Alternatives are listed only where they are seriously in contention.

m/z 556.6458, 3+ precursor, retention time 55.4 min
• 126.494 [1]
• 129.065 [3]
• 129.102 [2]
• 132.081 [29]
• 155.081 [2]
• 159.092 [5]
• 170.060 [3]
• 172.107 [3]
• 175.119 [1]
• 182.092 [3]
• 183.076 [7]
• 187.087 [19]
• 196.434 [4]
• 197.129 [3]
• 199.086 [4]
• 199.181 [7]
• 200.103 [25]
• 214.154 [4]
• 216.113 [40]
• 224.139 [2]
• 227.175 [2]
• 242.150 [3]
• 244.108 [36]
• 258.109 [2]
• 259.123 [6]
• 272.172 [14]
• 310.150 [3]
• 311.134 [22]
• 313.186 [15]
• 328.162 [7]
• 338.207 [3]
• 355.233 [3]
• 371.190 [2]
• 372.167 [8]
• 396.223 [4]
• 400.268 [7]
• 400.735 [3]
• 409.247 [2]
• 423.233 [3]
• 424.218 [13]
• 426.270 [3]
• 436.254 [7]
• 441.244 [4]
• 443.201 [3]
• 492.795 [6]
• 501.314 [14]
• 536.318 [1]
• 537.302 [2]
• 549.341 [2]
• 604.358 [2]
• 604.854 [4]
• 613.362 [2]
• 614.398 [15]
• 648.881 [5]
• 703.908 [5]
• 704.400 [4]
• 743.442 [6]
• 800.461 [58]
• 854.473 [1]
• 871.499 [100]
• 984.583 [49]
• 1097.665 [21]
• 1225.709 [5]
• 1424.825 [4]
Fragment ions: {"129.07": "internal-AG", "159.09": "W immonium", "172.11": "internal-QA-CO", "175.12": "y1+", "199.18": "internal-LI-CO", "200.10": "internal-QA", "214.15": "internal-QL-CO", "216.11": "a2+", "227.18": "internal-LI", "242.15": "internal-QL", "244.11": "b2+", "258.11": "internal-AGE", "272.17": "y2+", "313.19": "internal-AQL", "328.16": "internal-QAQ", "355.23": "internal-QLI", "371.19": "internal-IAGE", "372.17": "b3+", "400.27": "y3+", "400.74": "y7++", "426.27": "internal-AQLI", "436.25": "y8++", "441.24": "internal-QAQL", "443.20": "b4+", "492.80": "y9++", "501.31": "y4+", "549.34": "y10++", "604.36": "y11-H2O++", "604.85": "y11-NH3++", "613.36": "y11++", "614.40": "y5+", "648.88": "y12++", "703.91": "y13-H2O++", "704.40": "y13-NH3++", "743.44": "y6+", "800.46": "y7+", "854.47": "y8-NH3+", "871.50": "y8+", "984.58": "y9+", "1097.67": "y10+", "1424.83": "y13+"}
Match: GWQAQLIAGELTKPR (prob. 99%)
Modifications: none
Chemical formula: C75H122N22O21
Precursor mass error: +0.0 ppm
Matched intensity: 78%
Bond coverage: 13 of 14
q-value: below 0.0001
Protein match: Pyrroloquinoline quinone-dependent pyranose dehydrogenase beta-propeller domain-containing protein (SMACR_09305, A0A8S8ZWW0)
Position in protein: 40-54
Cleavage: one end was not made by the enzyme
Residues the ladder does not order: G1-W2

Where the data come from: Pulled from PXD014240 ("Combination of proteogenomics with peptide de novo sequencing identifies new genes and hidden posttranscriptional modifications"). Organism of origin: Sordaria macrospora. The digesting enzyme was trypsin.